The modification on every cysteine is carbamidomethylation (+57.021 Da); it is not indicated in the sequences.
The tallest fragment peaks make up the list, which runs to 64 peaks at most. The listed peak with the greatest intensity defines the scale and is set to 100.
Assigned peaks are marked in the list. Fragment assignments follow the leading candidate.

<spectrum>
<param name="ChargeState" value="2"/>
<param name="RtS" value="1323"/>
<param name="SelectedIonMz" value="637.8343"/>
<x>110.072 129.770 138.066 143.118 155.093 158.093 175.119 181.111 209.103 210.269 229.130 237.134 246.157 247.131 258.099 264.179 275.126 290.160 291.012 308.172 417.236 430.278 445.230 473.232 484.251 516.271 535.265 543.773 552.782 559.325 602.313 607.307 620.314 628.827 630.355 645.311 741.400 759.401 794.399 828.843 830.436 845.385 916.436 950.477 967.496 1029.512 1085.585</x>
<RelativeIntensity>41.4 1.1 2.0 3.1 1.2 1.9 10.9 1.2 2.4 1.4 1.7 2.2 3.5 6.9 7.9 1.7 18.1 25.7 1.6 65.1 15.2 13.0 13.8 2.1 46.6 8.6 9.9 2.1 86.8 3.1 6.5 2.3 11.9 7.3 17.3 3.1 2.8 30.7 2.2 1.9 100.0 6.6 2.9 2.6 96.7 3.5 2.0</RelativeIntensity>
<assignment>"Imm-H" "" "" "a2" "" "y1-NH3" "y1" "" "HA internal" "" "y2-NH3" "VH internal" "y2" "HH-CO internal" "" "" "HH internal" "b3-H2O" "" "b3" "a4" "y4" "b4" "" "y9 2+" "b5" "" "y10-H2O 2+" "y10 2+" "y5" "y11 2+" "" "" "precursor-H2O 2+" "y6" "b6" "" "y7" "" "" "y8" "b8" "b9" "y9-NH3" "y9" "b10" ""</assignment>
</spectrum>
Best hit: AVHHAEAEALAR, near certain
Mods: none
Formula: C54H87N19O17
Calculated monoisotopic mass: 1273.6527 Da
Bonds covered: 11 of 11
Organism: Homo sapiens
Measured neutral mass: 1273.654 Da
Order not shown by the fragments: none

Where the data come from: Organism: Homo sapiens. The peptide ions were fragmented by HCD.